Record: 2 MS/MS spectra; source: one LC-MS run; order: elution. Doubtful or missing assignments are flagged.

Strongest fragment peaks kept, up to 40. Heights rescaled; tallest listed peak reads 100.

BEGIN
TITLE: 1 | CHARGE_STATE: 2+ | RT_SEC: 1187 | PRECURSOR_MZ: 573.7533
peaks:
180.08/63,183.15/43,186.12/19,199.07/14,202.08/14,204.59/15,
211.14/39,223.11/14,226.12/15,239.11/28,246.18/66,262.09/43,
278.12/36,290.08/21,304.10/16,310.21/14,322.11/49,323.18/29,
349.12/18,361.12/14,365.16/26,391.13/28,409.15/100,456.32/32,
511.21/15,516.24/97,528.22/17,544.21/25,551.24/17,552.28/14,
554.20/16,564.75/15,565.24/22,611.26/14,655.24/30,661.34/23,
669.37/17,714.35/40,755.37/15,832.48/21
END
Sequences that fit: none found

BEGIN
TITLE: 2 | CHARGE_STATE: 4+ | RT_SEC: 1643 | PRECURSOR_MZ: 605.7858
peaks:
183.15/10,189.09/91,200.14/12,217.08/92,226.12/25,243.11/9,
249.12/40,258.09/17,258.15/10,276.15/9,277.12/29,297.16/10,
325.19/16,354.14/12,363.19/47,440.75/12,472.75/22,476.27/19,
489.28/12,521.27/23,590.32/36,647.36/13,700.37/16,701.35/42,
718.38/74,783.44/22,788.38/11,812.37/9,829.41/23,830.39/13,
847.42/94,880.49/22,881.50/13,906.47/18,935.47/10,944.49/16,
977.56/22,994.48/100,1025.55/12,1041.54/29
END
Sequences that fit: unknown

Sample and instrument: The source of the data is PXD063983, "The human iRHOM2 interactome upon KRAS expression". Species of origin: Homo sapiens. Experimental condition: material: cells (anti-HA immunoprecipitate); genotype: HA-iRhom2 wild type; treatment: GFP control; medium: DMEM high glucose with 10% FBS; extract: anti-HA pull-down, on-bead tryptic digest. Proteolytic enzyme: trypsin. Fragmentation by HCD; spectra measured on Q Exactive.